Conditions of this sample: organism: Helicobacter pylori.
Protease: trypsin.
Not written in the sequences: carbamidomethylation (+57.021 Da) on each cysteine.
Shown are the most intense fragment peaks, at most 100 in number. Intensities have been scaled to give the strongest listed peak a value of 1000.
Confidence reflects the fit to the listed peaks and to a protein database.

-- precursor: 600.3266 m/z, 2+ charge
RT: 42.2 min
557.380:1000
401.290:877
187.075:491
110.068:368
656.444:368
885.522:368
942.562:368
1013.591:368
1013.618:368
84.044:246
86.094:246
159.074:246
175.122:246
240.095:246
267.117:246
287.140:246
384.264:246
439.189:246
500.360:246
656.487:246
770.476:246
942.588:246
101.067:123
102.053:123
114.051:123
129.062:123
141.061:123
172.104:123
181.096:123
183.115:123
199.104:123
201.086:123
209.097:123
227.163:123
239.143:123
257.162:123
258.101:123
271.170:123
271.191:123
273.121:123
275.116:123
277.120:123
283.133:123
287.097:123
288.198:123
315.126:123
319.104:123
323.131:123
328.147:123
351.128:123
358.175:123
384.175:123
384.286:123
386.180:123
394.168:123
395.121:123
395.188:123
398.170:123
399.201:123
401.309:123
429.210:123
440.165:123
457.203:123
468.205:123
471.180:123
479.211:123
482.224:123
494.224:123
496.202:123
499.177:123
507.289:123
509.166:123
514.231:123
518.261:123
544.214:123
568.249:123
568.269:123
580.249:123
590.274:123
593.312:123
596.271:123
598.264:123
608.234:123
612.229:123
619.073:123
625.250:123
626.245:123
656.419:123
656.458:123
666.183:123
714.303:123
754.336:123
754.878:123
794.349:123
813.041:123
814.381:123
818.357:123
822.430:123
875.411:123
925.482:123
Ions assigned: [(175.122, "y1 +R"), (288.198, "y2 +L"), (401.290, "y3 +L"), (500.360, "y4 +V"), (557.380, "y5 +G"), (656.444, "y6 +V"), (770.476, "y7 +N"), (885.522, "y8 +D"), (1013.591, "y10 +AG"), (507.289, "y10++"), (187.075, "b2 +GE"), (315.126, "b4 +AG"), (384.264, "y3-NH3"), (240.095, "b3-H2O"), (625.250, "b7-H2O"), (626.245, "b7-NH3"), (159.074, "a2"), (84.044, "imm. E-H2O"), (86.094, "imm. L/I")]
Putative peptide: GEAGDNVGVLLR, firm
Elemental formula: C50H86N16O18
Theoretical neutral mass: 1198.6306 Da
Intensity explained: 35%
Backbone bonds with an ion: 9 of 11
Protein: Elongation factor Tu (tuf, P56003)
Position in protein: 274-285
Protein's organism: Helicobacter pylori
Measured neutral mass: 1198.639 Da